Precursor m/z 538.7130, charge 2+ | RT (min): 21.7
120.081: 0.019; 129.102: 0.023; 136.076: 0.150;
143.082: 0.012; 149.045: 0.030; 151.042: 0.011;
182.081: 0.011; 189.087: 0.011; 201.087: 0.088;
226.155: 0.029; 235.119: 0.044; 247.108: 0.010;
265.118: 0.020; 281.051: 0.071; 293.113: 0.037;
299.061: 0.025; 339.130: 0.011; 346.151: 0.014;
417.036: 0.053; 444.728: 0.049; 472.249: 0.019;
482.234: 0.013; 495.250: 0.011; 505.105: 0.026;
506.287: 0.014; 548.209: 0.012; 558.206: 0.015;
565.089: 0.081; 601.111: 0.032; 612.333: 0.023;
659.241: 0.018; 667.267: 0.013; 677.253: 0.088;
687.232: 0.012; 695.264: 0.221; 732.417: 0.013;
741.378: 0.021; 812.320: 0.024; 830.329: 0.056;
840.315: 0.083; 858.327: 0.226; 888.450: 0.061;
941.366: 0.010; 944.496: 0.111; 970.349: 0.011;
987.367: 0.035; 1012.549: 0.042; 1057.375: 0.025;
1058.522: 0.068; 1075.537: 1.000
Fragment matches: 235.119 -> b2+ +HP, 695.264 -> b6+, 858.327 -> b7+ +Y, 987.367 -> b8+ +E, 201.087 -> y2-H2O+, 346.151 -> b3-H2O+, 548.209 -> b5-H2O+, 677.253 -> b6-H2O+, 339.130 -> b6-H2O++, 840.315 -> b7-H2O+, 667.267 -> a6+, 830.329 -> a7+, 558.206 -> PEDSE internal, 136.076 -> immonium Y
Shortlist: {"HPEDSEYEA": "probable, 95%"}
Modifications: none
Chemical formula: C45H61N11O20
Theoretical neutral mass: 1075.4094 Da
Precursor error: +1.9 ppm
Share of listed intensity explained: 34%
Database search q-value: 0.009
Source protein: Ubiquitin carboxyl-terminal hydrolase 16 (USP16, Q9Y5T5)
Order not fixed by the main ion series: H1-P2, E3-E6

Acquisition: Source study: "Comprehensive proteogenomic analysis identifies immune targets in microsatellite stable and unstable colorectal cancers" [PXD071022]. Sample source (organism): Homo sapiens. Conditions of this sample: material: primary tumor tissue (large intestine); clinical group: colorectal adenocarcinoma; extract: HLA class I peptides (W6/32 immunoprecipitation). A protease was not used on the sample before the peptides were measured. The mass spectrometer was Orbitrap Ascend.